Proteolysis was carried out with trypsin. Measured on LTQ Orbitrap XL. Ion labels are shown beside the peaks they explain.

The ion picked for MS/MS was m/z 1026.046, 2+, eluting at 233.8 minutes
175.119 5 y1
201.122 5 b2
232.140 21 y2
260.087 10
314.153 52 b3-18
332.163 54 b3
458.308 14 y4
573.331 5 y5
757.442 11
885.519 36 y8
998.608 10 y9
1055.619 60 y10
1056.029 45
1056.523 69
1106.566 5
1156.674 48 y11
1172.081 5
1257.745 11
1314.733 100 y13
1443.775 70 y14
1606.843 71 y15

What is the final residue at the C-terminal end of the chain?
Arginine [R].

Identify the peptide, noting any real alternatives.
ISMLYEGTTGIQALDLLGR (0.99)